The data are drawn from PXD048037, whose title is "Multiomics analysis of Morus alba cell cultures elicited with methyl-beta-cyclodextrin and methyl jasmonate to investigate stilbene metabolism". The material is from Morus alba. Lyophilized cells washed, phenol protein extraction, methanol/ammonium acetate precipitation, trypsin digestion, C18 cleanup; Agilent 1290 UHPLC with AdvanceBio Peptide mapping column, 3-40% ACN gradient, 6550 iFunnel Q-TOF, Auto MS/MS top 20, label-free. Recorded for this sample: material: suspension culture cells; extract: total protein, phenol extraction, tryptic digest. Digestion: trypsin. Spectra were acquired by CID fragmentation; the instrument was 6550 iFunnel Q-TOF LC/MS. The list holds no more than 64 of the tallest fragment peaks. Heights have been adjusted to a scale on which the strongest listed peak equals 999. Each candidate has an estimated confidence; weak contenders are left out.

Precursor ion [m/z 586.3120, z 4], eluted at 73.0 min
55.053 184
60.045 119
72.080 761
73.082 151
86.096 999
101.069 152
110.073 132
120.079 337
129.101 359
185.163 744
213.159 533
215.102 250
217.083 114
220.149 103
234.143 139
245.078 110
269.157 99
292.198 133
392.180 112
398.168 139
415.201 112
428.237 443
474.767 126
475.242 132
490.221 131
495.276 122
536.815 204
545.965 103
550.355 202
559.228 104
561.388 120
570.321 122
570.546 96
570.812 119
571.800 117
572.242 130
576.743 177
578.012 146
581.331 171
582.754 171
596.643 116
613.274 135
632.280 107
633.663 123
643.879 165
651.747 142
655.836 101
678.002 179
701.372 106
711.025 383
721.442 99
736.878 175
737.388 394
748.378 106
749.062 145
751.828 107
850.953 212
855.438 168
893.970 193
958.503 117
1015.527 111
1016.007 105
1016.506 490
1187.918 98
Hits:
#1 VLVDESNLADFVGKPVFHAER	0.90
PTMs: none | Formula: C106H164N28O32 | Matched intensity: 38% | Bond coverage: 9 of 20 | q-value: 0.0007 | Observed mass: 2341.219 Da
Fragment matches: immonium L/I (86.096), immonium V (72.080), a2 (185.163), b2 (213.159), immonium F (120.079), y16++ (893.970), y13++ (736.878), y7 (855.438), immonium V iso1 (73.082), immonium H (110.073), y10++ (570.321), immonium S (60.045), y17++ (958.503), y20+++ (748.378), y12++ (701.372), y18++ (1016.007)